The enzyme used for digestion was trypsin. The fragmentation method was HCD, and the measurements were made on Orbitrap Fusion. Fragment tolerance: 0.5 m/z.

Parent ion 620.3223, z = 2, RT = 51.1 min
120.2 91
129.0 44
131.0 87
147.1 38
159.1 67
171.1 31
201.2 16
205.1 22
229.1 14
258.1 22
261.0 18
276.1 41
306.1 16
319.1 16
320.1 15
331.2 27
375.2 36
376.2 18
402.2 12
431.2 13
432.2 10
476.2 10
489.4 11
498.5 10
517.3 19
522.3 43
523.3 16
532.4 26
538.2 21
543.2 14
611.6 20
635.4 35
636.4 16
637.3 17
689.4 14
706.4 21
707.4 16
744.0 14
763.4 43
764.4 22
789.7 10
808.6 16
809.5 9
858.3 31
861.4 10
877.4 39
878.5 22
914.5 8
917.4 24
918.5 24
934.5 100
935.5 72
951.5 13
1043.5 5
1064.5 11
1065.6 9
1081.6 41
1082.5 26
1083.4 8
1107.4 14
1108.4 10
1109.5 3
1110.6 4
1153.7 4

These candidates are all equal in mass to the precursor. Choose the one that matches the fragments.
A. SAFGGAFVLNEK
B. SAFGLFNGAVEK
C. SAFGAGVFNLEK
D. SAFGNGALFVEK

D, which is SAFGNGALFVEK. Matched fragment ions of the b and y series: 8 for A, 10 for B, 8 for C and 12 for D.

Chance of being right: 99%
Matched peaks:
147.1 → y1
276.1 → y2
375.2 → y3
522.3 → y4
635.4 → y5
706.4 → y6
763.4 → y7
877.4 → y8
934.5 → y9
1081.6 → y10
159.1 → b2
306.1 → b3
129.0 → y1-H2O
258.1 → y2-H2O
689.4 → y6-NH3
1064.5 → y10-NH3
131.0 → a2
120.2 → imm F
523.3 → y4 M+1
636.4 → y5 M+1
764.4 → y7 M+1
878.5 → y8 M+1
935.5 → y9 M+1
1065.6 → y10-NH3 M+1
1082.5 → y10 M+1